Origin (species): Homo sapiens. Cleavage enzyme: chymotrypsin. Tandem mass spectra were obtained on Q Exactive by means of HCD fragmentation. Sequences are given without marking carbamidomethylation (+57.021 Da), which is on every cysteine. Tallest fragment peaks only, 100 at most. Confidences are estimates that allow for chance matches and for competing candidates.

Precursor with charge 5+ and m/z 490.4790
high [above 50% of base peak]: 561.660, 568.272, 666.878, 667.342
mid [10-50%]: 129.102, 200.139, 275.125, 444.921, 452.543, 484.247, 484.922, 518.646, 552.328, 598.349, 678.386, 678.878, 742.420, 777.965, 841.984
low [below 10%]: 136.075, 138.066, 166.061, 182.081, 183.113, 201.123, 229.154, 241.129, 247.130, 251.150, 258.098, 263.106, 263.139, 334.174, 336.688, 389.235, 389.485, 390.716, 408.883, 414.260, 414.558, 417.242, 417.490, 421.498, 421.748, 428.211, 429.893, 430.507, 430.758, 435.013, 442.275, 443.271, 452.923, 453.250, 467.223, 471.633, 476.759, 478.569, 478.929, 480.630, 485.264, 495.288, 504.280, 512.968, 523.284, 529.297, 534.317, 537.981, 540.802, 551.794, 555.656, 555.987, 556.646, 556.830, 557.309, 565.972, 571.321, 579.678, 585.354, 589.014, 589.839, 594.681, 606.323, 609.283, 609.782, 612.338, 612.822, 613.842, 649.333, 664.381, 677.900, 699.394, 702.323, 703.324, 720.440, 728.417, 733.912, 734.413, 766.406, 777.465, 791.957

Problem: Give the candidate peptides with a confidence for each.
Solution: AKKGGEKKKGRSAINEVVTREY
How sure: secure, 99%
Alternative assignments: none in contention

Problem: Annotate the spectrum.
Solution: y1 at 182.081; y3 at 467.223; y4 at 568.272; y5 at 667.342; y5++ at 334.174; y6 at 766.406; b2 at 200.139; b5 at 442.275; b6 at 571.321; b8++ at 414.260; b14++ at 720.440; b14+++ at 480.630; b15++ at 777.465; b15+++ at 518.646; b16++ at 841.984; b16+++ at 561.660; b17+++ at 594.681; y5-H2O at 649.333; b2-NH3 at 183.113; internal AINE at 428.211; Imm-Y at 136.075; b15++ isotope at 777.965

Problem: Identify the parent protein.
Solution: Large ribosomal subunit protein eL31 (RPL31, P62899), residues 4 to 25.

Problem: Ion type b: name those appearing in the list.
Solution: b2, b5, b6, b8, b14, b15, b16 and b17.